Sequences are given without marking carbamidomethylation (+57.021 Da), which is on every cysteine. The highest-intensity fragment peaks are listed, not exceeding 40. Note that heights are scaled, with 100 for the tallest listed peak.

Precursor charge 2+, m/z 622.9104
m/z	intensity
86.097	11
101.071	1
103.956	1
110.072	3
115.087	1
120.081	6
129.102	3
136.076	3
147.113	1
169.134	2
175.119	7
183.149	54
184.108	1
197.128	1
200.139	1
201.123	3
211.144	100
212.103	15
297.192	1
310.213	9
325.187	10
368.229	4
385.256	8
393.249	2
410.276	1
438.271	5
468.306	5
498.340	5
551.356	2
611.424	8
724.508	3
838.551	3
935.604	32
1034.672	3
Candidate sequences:
1. PLVPNILIPIR [tentative]
2. PLVPNIIIPIR [tentative]
These differ only by I and L, which have the same mass.
Observed mass: 1243.806 Da
Ion assignments under the best match: 86.097 imm(L/I); 169.134 int(VP-CO); 175.119 y1; 183.149 a2; 184.108 int(PN-CO); 197.128 int(VP); 211.144 b2; 212.103 int(PN); 310.213 b3; 325.187 int(PNI); 368.229 y3-NH3; 385.256 y3; 438.271 int(PNIL); 468.306 y8^2; 498.340 y4; 551.356 int(PNILI); 611.424 y5; 724.508 y6; 838.551 y7; 935.604 y8; 1034.672 y9

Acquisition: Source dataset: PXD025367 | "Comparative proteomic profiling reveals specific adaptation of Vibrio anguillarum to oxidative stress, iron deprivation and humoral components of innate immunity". Conditions of this sample: organism: Vibrio anguillarum. enzyme=trypsin. The fragmentation method was HCD, and the measurements were made on Q Exactive.